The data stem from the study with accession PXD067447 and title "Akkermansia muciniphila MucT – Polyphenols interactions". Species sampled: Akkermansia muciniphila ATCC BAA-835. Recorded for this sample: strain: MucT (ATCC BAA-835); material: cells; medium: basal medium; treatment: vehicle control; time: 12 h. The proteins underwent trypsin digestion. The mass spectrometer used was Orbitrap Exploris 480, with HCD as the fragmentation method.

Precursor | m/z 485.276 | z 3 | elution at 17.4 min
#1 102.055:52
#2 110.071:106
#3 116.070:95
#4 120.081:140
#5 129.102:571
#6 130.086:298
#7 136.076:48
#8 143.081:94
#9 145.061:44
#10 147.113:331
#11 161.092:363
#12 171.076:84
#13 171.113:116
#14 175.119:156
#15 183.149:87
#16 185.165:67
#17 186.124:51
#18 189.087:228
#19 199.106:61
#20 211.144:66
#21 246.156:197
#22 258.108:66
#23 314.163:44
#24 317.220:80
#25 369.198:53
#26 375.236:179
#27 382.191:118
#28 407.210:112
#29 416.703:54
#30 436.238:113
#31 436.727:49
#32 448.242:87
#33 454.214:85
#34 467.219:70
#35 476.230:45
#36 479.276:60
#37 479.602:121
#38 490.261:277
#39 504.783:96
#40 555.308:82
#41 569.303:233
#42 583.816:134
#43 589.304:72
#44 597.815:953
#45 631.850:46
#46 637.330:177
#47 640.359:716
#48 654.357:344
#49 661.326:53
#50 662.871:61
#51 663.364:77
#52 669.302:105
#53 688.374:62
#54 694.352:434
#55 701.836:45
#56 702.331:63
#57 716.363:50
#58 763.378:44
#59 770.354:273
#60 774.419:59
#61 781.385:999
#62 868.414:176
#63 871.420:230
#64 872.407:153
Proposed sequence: RLPNREELEGIK
ID confidence: strong
PTMs: none
Formula: C62H108N20O20
Taxon: Akkermansia muciniphila
Peaks accounted for:
- 102.055: Imm-E
- 129.102: y1-H2O+
- 130.086: y1-NH3+
- 147.113: y1+
- 175.119: b3-H2O++
- 317.220: y3+
- 448.242: b7++
- 479.276: precursor-H2O+++
- 479.602: precursor-NH3+++
- 504.783: b8++
- 569.303: b9++
- 583.816: y10-H2O++
- 589.304: b10-NH3++
- 597.815: b10++
- 640.359: y11-H2O++
- 654.357: b11++
Another precursor seems to contribute: TSSGFDSIR, 2+, precursor 485.24. Ions: b2+ 189.087, y3+ 375.236, y4+ 490.261, y5+ 637.330, y6+ 694.352, y7+ 781.385, y8+ 868.414